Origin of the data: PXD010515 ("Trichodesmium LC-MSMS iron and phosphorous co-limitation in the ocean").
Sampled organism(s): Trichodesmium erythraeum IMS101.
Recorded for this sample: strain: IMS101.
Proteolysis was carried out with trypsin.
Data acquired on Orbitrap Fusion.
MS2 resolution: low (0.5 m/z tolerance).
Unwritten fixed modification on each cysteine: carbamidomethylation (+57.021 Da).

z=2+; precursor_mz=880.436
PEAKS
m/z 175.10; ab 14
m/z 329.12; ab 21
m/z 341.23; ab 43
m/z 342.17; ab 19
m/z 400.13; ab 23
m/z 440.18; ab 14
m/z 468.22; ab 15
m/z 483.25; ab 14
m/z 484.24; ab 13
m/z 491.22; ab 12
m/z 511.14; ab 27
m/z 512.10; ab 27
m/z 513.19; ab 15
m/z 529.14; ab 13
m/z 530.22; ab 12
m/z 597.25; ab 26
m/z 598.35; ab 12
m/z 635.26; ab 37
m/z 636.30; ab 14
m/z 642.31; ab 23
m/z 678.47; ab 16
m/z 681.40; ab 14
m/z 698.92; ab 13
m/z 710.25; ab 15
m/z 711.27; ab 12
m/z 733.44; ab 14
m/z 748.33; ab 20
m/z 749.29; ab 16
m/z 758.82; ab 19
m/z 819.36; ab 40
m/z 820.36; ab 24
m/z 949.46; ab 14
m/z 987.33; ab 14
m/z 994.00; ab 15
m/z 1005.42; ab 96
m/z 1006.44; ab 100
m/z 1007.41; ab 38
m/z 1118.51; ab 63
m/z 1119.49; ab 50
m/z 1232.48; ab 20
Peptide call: IEDGNLIGEALGSAGGMR (90%)
Formula: C72H122N22O27S
Backbone bonds with an ion: 8 of 17
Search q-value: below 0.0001
Source protein: UTP--glucose-1-phosphate uridylyltransferase (cugP, Q116R9)
Protein positions: 82-99
Species: Trichodesmium erythraeum
Precursor neutral mass: 1758.857 Da
Peak labels: 175.10 = y_1; 491.22 = y_5; 511.14 = b_5-H2O; 529.14 = b_5; 635.26 = y_7; 636.30 = y_7 isotope; 642.31 = b_6; 748.33 = y_8; 819.36 = y_9; 820.36 = y_9 isotope; 987.33 = y_11-H2O; 1005.42 = y_11; 1118.51 = y_12; 1119.49 = y_12 isotope